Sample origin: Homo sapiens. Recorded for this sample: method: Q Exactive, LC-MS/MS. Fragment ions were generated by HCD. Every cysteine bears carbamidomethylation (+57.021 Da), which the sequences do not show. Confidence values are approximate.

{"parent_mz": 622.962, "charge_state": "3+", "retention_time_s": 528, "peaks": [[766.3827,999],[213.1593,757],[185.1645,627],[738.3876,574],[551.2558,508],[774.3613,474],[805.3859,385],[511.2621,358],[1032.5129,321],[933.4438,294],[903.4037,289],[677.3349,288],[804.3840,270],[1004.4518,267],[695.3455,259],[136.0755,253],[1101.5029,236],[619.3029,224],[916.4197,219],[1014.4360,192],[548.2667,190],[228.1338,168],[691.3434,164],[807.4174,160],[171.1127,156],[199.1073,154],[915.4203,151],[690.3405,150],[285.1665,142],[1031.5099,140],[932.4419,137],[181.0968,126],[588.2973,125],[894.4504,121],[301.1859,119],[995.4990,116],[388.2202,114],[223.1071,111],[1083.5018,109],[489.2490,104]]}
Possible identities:
- RQPEPSAPTEGEEASGPK [fairly high, 90%]
Mods: none
Chemical formula: C77H123N23O31
Calculated monoisotopic mass: 1865.8755 Da
Intensity explained: 50%
Backbone bonds with an ion: 10 of 17
Species: Homo sapiens
Observed mass: 1865.864 Da
Order not fixed by the main ion series: R1-Q2, P3-E4, P5-S6, G11-E12, E13-A14, G16-K18
Peak labels: internal PT-CO 171.1127, internal PT-H2O 181.0968, internal PT 199.1073, b2+ 285.1665, y3+ 301.1859, y4+ 388.2202, b4+ 511.2621, y11++ 551.2558, y6+ 588.2973, b6-H2O+ 677.3349, b6+ 695.3455, a7+ 738.3876, b7+ 766.3827, y8+ 774.3613, y9+ 903.4037, y10+ 1004.4518, y11-H2O+ 1083.5018, y11+ 1101.5029